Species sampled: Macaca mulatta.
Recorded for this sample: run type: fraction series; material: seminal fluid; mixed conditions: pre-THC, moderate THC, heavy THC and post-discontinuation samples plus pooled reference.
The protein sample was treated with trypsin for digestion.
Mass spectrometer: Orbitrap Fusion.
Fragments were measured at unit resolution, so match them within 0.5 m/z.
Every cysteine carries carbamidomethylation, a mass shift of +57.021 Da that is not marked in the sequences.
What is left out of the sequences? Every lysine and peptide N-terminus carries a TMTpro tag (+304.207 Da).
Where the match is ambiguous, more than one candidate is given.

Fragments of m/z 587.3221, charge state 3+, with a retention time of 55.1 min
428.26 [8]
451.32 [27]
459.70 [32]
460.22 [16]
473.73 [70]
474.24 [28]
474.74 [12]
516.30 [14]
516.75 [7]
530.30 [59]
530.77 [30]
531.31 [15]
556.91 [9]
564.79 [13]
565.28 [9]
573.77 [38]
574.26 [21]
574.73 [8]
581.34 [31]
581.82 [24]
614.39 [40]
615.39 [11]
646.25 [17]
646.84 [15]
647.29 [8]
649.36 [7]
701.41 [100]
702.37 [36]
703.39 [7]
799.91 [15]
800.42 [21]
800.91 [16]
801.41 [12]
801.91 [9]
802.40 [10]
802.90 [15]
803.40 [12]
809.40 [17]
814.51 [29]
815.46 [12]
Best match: ALCCHLSYK (99%)
PTMs: only the fixed ones
Chemical formula: C65[13C]14H128N16[15N]4O20S2
Matched intensity: 54%
Precursor neutral mass: 1758.944 Da
Order not shown by the fragments: A1-C3
What each peak is: 451.32 (y1), 473.73 (b5 2+), 530.30 (b6 2+), 573.77 (b7 2+), 581.34 (p-H2O 3+), 614.39 (y2), 615.39 (y2 isotope), 649.36 (b3), 701.41 (y3), 702.37 (y3 isotope), 809.40 (b4), 814.51 (y4), 815.46 (y4 isotope)